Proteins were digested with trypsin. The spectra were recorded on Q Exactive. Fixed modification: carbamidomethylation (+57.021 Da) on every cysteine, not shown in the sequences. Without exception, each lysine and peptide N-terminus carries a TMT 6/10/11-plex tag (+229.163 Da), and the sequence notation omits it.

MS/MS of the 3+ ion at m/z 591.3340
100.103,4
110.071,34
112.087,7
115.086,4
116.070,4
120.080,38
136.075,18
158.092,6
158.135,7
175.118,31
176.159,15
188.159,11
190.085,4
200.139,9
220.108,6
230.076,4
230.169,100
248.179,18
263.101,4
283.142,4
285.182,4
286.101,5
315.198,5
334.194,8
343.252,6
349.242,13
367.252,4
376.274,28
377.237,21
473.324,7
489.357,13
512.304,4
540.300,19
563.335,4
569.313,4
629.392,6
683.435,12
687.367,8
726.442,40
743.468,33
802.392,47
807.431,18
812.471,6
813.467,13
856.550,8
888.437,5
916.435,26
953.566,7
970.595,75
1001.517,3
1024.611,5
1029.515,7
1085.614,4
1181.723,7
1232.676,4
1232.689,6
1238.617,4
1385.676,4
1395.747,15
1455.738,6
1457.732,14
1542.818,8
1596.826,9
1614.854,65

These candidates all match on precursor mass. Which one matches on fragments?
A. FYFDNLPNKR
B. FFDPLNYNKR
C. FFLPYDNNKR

The peptide is FYFDNLPNKR (A). A count of matched b and y ions gives 13 for A, 3 for B and 3 for C.

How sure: 99%
Peak assignments: 230.169 (tag ion), 970.595 (y6), 802.392 (b4), 726.442 (y4-NH3), 120.080 (F immonium), 743.468 (y4), 175.118 (y1), 916.435 (b5), 377.237 (b1), 540.300 (b2), 136.075 (Y immonium), 1395.747 (y9), 349.242 (a1), 856.550 (y5), 687.367 (b3), 953.566 (y6-NH3), 1029.515 (b6), 112.087 (R-NH3 immonium), 1232.689 (y8), 629.392 (y3-NH3), 158.092 (y1-NH3), 888.437 (a5), 315.198 (y3-NH3^2), 263.101 (int. FD), 230.076 (int. DN), 512.304 (a2), 1085.614 (y7), 1001.517 (a6)